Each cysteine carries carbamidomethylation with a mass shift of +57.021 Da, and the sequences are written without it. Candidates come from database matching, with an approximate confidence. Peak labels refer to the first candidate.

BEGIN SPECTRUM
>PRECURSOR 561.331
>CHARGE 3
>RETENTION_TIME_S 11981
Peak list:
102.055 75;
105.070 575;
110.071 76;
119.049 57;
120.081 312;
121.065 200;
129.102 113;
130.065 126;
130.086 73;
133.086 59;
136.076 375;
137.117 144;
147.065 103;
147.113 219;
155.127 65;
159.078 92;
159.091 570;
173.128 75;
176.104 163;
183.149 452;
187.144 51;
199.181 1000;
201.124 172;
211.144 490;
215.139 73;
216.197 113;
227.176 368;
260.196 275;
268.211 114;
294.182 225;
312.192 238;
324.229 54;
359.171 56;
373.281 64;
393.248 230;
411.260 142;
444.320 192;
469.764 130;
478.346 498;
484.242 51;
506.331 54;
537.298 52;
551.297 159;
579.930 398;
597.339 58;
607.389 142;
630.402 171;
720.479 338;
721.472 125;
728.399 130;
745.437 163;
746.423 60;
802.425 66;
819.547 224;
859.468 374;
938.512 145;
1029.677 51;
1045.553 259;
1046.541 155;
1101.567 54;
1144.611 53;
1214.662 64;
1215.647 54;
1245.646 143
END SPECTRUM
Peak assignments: y_1-18 (129.102); y_1-17 (130.086); y_1 (147.113); imm. W (159.091); y_3^2+ (187.144); a_2 (199.181); b_2 (227.176); y_2 (260.196); internal PLT-18 (294.182); internal PLT (312.192); b_3 (324.229); y_3 (373.281); internal PLTV (411.260); y_4 (444.320); internal PLTVW (597.339); y_5 (630.402); y_12^2+ (728.399); y_6 (745.437); y_7 (859.468); y_8 (1045.553); y_9 (1144.611); y_10 (1245.646)
Proposed sequence: IIPLTVWNDWAIIK - almost certain, 99%
Modifications: none | Formula: C83H128N18O19 | Calculated mass: 1680.9603 Da | Cleavages seen: 12 of 13

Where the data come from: The sample originates from Homo sapiens. Sample details: material: prostate tissue, FFPE radical prostatectomy; extract: whole cell protein extract, FASP digest; method: super-SILAC spike-in, SAX fractionation, Q Exactive. Dissociation method: HCD.